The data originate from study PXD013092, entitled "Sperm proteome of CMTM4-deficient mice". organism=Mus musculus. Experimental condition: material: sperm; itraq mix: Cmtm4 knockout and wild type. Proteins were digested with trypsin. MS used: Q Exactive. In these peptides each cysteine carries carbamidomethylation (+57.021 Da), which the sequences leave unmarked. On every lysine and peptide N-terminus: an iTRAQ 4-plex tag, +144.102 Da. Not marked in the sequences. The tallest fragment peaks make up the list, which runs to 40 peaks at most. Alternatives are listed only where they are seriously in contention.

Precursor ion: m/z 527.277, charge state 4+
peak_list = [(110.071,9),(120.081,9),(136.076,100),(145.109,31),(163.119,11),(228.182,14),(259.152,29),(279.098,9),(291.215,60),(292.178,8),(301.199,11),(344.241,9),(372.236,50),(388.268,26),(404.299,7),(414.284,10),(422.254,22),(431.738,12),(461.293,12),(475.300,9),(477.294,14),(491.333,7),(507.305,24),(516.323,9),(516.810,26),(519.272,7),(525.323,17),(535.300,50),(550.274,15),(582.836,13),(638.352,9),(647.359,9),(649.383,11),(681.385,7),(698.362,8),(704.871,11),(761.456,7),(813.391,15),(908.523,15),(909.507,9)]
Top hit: NLYYDEDQKLNMK 99%
Modified residues: only the fixed ones
Formula: C85[13C]9H148N21[15N]3O28S
Intensity explained: 72%
Backbone bonds with an ion: 11 of 12
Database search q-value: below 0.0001
Measured neutral mass: 2105.079 Da
Assignments:
m/z 136.076: Imm-Y
m/z 145.109: cleaved tag
m/z 259.152: b1
m/z 279.098: int. YD
m/z 291.215: y1
m/z 344.241: a2
m/z 372.236: b2
m/z 422.254: y2
m/z 461.293: y5^2
m/z 507.305: a3
m/z 516.810: y6-17^2
m/z 519.272: y3-17
m/z 525.323: y6^2
m/z 535.300: b3
m/z 582.836: y7^2
m/z 638.352: y8-18^2
m/z 647.359: y8^2
m/z 649.383: y4
m/z 698.362: b4
m/z 704.871: y9^2
m/z 813.391: b5